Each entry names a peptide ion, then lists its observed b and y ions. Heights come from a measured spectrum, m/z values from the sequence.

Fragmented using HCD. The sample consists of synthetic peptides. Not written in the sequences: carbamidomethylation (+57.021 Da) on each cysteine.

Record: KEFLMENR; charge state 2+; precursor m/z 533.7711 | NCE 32
175.119:6 "y1"
258.145:10 "b2"
289.162:18 "y2"
405.213:5 "b3"
418.204:10 "y3"
518.297:4 "b4"
549.245:28 "y4"
649.338:1 "b5"
662.329:30 "y5"
778.380:1 "b6"
809.397:100 "y6"
938.440:75 "y7"

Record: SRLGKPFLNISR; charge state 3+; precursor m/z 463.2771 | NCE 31
175.119:17 "y1"
244.140:12 "b2"
262.151:20 "y2"
271.674:3 "b5++"
320.200:29 "b6++"
357.224:7 "b3"
375.235:27 "y3"
393.735:24 "b7++"
414.246:20 "b4"
423.745:37 "y7++"
450.277:16 "b8++"
489.278:100 "y4"
507.298:6 "b9++"
516.303:2 "y9++"
542.341:95 "b5"
563.840:4 "b10++"
572.846:4 "y10++"
602.362:88 "y5"
607.356:2 "b11++"
749.430:41 "y6"
786.462:5 "b7"
846.483:18 "y7"
899.546:1 "b8"

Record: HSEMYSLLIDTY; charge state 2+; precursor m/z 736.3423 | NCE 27
182.081:23 "y1"
225.098:4 "b2"
283.129:38 "y2"
354.141:2 "b3"
398.156:13 "y3"
424.684:10 "b7++"
481.226:26 "b8++"
485.181:5 "b4"
511.240:6 "y4"
537.768:8 "b9++"
624.324:3 "y5"
645.805:11 "b11++"
648.245:12 "b5"
735.277:14 "b6"
848.361:65 "b7"
961.445:100 "b8"
1074.529:51 "b9"
1189.556:36 "b10"
1290.604:5 "b11"

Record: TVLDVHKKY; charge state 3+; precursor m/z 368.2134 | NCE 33
182.081:58 "y1"
201.123:84 "b2"
288.169:57 "y4++"
310.176:66 "y2"
337.703:81 "y5++"
395.216:62 "y6++"
438.271:86 "y3"
451.758:100 "y7++"
501.293:10 "y8++"
575.330:91 "y4"
674.398:35 "y5"
789.425:70 "y6"
902.509:10 "y7"

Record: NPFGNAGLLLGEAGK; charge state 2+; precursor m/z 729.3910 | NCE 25
147.113:5 "y1"
204.134:17 "y2"
212.103:27 "b2"
275.171:25 "y3"
359.171:43 "b3"
404.214:7 "y4"
416.193:15 "b4"
461.235:48 "y5"
521.798:1 "y11++"
530.236:11 "b5"
550.309:1 "y12++"
574.320:33 "y6"
601.273:22 "b6"
623.843:27 "y13++"
658.294:3 "b7"
672.370:100 "y14++"
687.404:38 "y7"
771.378:4 "b8"
800.488:12 "y8"
857.509:66 "y9"
884.462:6 "b9"
928.546:29 "y10"
997.547:7 "b10"
1042.589:24 "y11"
1054.568:1 "b11"
1099.611:75 "y12"
1183.611:3 "b12"
1246.679:23 "y13"
1254.648:2 "b13"

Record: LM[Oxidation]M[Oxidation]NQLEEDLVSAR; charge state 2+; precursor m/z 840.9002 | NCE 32
175.119:20 "y1"
246.156:10 "y2"
261.127:38 "b2"
333.188:76 "y3"
408.162:12 "b3"
432.257:29 "y4"
522.205:11 "b4"
545.341:47 "y5"
650.264:17 "b5"
660.367:32 "y6"
710.840:3 "y12++"
763.348:4 "b6"
784.358:5 "y13++"
789.410:54 "y7"
892.390:2 "b7"
918.453:100 "y8"
1031.537:91 "y9"
1136.460:2 "b9"
1159.595:29 "y10"
1249.544:1 "b10"
1273.638:46 "y11"
1420.674:23 "y12"

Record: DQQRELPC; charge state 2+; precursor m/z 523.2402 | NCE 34
179.048:31 "y1"
244.093:4 "b2"
276.101:100 "y2"
329.151:4 "b5++"
389.185:1 "y3"
528.253:3 "b4"
657.295:24 "b5"
674.329:3 "y5"
770.379:38 "b6"
802.388:6 "y6"

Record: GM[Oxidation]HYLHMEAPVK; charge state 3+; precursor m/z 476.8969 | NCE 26
147.113:52 "y1"
205.064:9 "b2"
246.181:3 "y2"
337.681:5 "y6++"
342.123:6 "b3"
343.234:13 "y3"
378.168:34 "b6++"
406.210:16 "y7++"
414.271:14 "y4"
443.689:8 "b7++"
462.752:8 "y8++"
505.186:4 "b4"
508.210:12 "b8++"
543.314:18 "y5"
543.728:87 "b9++"
544.284:21 "y9++"
592.255:44 "b10++"
612.813:100 "y10++"
618.270:7 "b5"
641.789:19 "b11++"
674.354:40 "y6"
755.329:8 "b6"
811.413:6 "y7"
924.497:6 "y8"
1015.412:3 "b8"
1086.450:13 "b9"

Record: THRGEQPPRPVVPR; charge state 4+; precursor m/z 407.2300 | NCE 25
306.527:7 "y8+++"
353.853:7 "b9+++"
355.172:33 "b6++"
410.761:27 "y7++"
459.288:100 "y8++"
463.269:47 "y12+++"
508.955:73 "y13+++"
523.317:13 "y9++"
567.361:13 "y5"

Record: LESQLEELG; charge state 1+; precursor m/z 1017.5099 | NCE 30
243.134:100 "b2"
458.225:87 "b4"
571.309:46 "b5"
700.351:44 "b6"
829.394:26 "b7"

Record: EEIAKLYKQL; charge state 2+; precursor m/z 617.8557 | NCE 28
132.102:5 "y1"
259.092:100 "b2"
260.160:51 "y2"
372.177:37 "b3"
388.255:30 "y3"
396.753:5 "y6++"
432.271:10 "y7++"
443.214:16 "b4"
488.279:4 "b8++"
488.813:37 "y8++"
551.319:28 "y4"
552.308:94 "b9++"
553.334:15 "y9++"
571.309:12 "b5"
664.403:28 "y5"
684.393:39 "b6"
792.498:44 "y6"
847.456:52 "b7"
863.535:82 "y7"
975.551:52 "b8"
976.619:53 "y8"

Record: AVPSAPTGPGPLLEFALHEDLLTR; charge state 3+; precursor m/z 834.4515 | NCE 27
171.113:3 "b2"
426.235:8 "b5"
442.235:3 "y7++"
502.335:3 "y4"
607.830:2 "y10++"
746.404:3 "y6"
778.409:100 "b9"
862.473:2 "y15++"
883.463:5 "y7"
910.999:12 "y16++"
939.510:9 "y17++"
990.033:5 "y18++"
996.547:2 "y8"
1038.560:59 "y19++"
1074.078:6 "y20++"
1117.594:6 "y21++"
1166.121:8 "y22++"

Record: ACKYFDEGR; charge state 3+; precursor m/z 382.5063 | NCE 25
175.119:6 "y1"
181.095:2 "y3++"
232.075:14 "b2"
232.140:43 "y2"
238.609:3 "y4++"
312.143:3 "y5++"
360.170:5 "b3"
361.183:66 "y3"
393.168:3 "b6++"
393.674:2 "y6++"
457.722:44 "y7++"
476.210:75 "y4"
486.200:2 "b8++"
523.233:14 "b4"
537.737:100 "y8++"
623.278:51 "y5"
670.302:3 "b5"
785.329:2 "b6"
786.342:76 "y6"
914.437:2 "y7"